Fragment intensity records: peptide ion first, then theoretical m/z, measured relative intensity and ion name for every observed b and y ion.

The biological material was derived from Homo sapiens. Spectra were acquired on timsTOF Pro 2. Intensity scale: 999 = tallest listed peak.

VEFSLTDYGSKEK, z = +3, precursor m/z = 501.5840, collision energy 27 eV
{229.12, 296}[b2] {276.16, 670}[y2] {376.19, 604}[b3] {491.28, 472}[y4] {520.77, 758}[y9²⁺]
{548.30, 648}[y5] {564.28, 428}[y10²⁺] {637.82, 999}[y11²⁺] {702.34, 801}[y12²⁺] {711.37, 527}[y6]
{826.39, 801}[y7] {927.44, 318}[y8] {1040.53, 582}[y9] {1127.56, 878}[y10]

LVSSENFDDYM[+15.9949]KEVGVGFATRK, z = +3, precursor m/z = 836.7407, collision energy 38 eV
{475.30, 113}[y4] {516.27, 628}[b5] {596.35, 711}[y11²⁺] {622.37, 227}[y5] {630.31, 525}[b6]
{679.39, 258}[y6] {778.46, 288}[y7] {808.91, 577}[y14²⁺] {835.48, 855}[y8] {866.42, 391}[y15²⁺]
{934.55, 412}[y9] {939.96, 711}[y16²⁺] {996.98, 999}[y17²⁺] {1061.50, 144}[y18²⁺] {1105.02, 844}[y19²⁺]
{1148.53, 958}[y20²⁺] {1181.55, 773}[b21²⁺] {1191.68, 113}[y11] {1198.07, 278}[y21²⁺]

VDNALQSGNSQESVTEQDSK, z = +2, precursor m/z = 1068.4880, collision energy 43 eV
{349.17, 354}[y3] {477.23, 516}[y4] {513.27, 999}[b5] {606.27, 532}[y5] {641.33, 483}[b6]
{707.32, 910}[y6] {806.39, 234}[y7] {893.42, 459}[y8] {986.45, 201}[b10] {1022.46, 330}[y9]
{1237.55, 81}[y11] {1351.60, 121}[y12] {1408.62, 362}[y13] {1495.65, 210}[y14]

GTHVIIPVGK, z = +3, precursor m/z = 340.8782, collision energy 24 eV
{204.13, 666}[y2] {296.14, 999}[b3] {303.20, 804}[y3] {395.20, 941}[b4] {400.26, 368}[y4]
{508.29, 643}[b5]

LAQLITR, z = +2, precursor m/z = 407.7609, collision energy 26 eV
{276.17, 284}[y2] {313.19, 234}[b3] {389.25, 289}[y3] {426.27, 316}[b4] {502.33, 825}[y4]
{630.39, 999}[y5] {701.43, 747}[y6]

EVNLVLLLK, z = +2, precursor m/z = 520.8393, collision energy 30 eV
{260.20, 341}[y2] {343.16, 329}[b3] {373.28, 490}[y3] {456.25, 485}[b4] {486.36, 999}[y4]
{585.43, 814}[y5] {668.40, 323}[b6] {698.52, 431}[y6] {781.48, 311}[b7] {812.56, 431}[y7]
{911.63, 138}[y8]

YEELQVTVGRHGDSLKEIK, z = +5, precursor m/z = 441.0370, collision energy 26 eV
{293.11, 533}[b2] {389.24, 674}[y3] {422.16, 999}[b3] {517.33, 308}[y4] {535.24, 741}[b4]
{620.34, 633}[y11²⁺] {663.30, 308}[b5] {669.88, 591}[y12²⁺] {717.45, 508}[y6] {720.40, 591}[y13²⁺]
{889.50, 674}[y8]

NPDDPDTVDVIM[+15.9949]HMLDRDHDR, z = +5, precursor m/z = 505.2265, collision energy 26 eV
{427.20, 529}[y3] {442.16, 529}[b4] {539.21, 255}[b5] {654.24, 108}[b6] {671.29, 999}[y10²⁺]
{727.84, 98}[y11²⁺] {755.28, 989}[b7]

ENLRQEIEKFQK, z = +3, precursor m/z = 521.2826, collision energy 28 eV
{396.73, 999}[y6²⁺] {422.24, 568}[y3] {550.33, 693}[y4] {570.80, 760}[b9²⁺] {603.34, 908}[y9²⁺]
{641.34, 942}[b5] {659.88, 954}[y10²⁺] {679.38, 908}[y5] {716.90, 738}[y11²⁺] {770.38, 897}[b6]
{792.46, 749}[y6] {883.46, 465}[b7] {1012.51, 488}[b8] {1140.60, 420}[b9]

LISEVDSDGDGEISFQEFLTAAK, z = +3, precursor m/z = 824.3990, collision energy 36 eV
{289.19, 231}[y3] {390.22, 554}[y7²⁺] {390.23, 549}[y4] {443.25, 439}[b4] {454.25, 306}[y8²⁺]
{503.32, 497}[y5] {527.78, 722}[y9²⁺] {542.32, 167}[b5] {571.30, 999}[y10²⁺] {627.84, 294}[y11²⁺]
{650.39, 462}[y6] {657.35, 653}[b6] {744.38, 393}[b7] {779.43, 243}[y7] {806.90, 341}[y15²⁺]
{859.40, 312}[b8] {907.49, 716}[y8] {916.43, 225}[b9] {1031.45, 456}[b10] {1054.56, 300}[y9]
{1079.49, 427}[y20²⁺] {1088.47, 289}[b11] {1123.01, 266}[y21²⁺] {1141.59, 439}[y10] {1217.52, 300}[b12]
{1254.67, 318}[y11] {1330.60, 150}[b13] {1383.72, 150}[y12] {1417.63, 196}[b14]

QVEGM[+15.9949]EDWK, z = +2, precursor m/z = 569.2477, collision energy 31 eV
{333.19, 558}[y2] {357.18, 907}[b3] {561.23, 899}[b5] {577.26, 899}[y4] {724.30, 624}[y5]
{781.32, 999}[y6] {805.30, 500}[b7] {910.36, 758}[y7] {991.38, 300}[b8] {1009.43, 316}[y8]

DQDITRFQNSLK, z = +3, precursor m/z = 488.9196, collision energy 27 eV
{347.23, 180}[y3] {446.75, 227}[y7²⁺] {461.27, 157}[y4] {497.28, 414}[y8²⁺] {553.82, 391}[y9²⁺]
{559.76, 187}[b9²⁺] {589.33, 157}[y5] {611.33, 999}[y10²⁺] {736.40, 130}[y6] {876.42, 177}[b7]
{993.55, 40}[y8]